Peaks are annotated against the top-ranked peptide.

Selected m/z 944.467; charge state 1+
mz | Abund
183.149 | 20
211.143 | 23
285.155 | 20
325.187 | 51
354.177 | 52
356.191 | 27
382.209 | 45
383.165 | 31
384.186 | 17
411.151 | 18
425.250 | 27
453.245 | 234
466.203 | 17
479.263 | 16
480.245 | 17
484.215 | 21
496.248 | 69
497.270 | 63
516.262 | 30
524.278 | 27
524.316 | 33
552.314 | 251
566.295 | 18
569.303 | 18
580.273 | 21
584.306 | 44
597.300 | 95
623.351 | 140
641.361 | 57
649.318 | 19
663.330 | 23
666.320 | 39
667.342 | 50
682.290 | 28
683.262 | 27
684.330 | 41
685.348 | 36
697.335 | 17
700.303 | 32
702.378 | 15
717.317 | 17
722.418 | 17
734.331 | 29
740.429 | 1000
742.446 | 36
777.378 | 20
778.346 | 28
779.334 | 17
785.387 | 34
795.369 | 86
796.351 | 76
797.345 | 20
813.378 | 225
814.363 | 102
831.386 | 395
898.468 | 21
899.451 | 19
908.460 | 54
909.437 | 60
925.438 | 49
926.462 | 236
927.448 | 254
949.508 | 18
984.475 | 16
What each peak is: 734.331: y7, 831.386: y8, 211.143: b2, 325.187: b3, 382.209: b4, 496.248: b5, 597.300: b6, 684.330: b7, 813.378: b8, 814.363: y8-NH3, 580.273: b6-NH3, 666.320: b7-H2O, 795.369: b8-H2O, 796.351: b8-NH3, 183.149: a2, 569.303: a6, 926.462: prec-H2O, 927.448: prec-NH3, 383.165: int(PNGN), 484.215: int(PNGNT)
Sequence: IPNGNTSEL
P(correct): 0.99
Other contenders: none
Mods: none
Elemental formula: C39H65N11O16
Bond coverage: 8 of 8
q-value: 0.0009
Organism: Homo sapiens
Residues whose order the peaks leave open: none

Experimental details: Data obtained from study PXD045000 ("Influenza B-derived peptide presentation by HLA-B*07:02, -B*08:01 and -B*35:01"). The sample was sourced from Homo sapiens. The sample: strain: C1R.B*07:02; material: B-lymphoblastoid cells; genotype: transfected with HLA-B*07:02; treatment: uninfected; extract: HLA class I peptides immunopurified with W6/32 antibody; fraction: pool 8. The samples were not digested with a protease. Recorded on Q Exactive.